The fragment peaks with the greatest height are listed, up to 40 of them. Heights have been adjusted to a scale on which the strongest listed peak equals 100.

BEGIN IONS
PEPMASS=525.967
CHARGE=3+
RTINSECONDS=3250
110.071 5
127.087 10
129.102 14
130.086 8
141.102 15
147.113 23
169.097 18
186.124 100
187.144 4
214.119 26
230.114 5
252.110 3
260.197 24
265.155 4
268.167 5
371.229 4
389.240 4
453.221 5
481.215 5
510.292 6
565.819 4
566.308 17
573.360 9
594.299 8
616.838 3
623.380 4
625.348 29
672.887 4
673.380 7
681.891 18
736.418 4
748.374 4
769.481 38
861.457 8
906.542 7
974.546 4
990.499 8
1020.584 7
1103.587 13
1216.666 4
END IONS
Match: NVITQNHPVALELK (99%)
PTMs: none
Theoretical neutral mass: 1574.8780 Da
Share of listed intensity explained: 78%
Protein: Nucleotide sugar dehydrogenase (GQ588_13375, A0A857DMD6)
Stretches of unproven order: N1-V2, T4-Q5, P8-V9, A10-L11
Marked peaks: 110.071 [immonium H], 129.102 [y1-18], 130.086 [y1-17], 147.113 [y1], 186.124 [a2], 214.119 [b2], 230.114 [int. TQ], 252.110 [int. NH], 260.197 [y2], 268.167 [int. PVA], 371.229 [y3-18], 389.240 [y3], 481.215 [int. TQNH], 510.292 [int. PVALE], 565.819 [y10-18^2+], 566.308 [y10-17^2+], 573.360 [y5], 616.838 [y11-17^2+], 623.380 [int. PVALEL], 625.348 [y11^2+], 672.887 [y12-18^2+], 673.380 [y12-17^2+], 681.891 [y12^2+], 769.481 [y7], 906.542 [y8], 1020.584 [y9]

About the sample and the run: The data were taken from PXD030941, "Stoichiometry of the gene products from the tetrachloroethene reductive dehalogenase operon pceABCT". Organism of origin: Dehalobacter restrictus. The proteins had been digested by trypsin. Instrument = Orbitrap Exploris 480; fragmentation = HCD.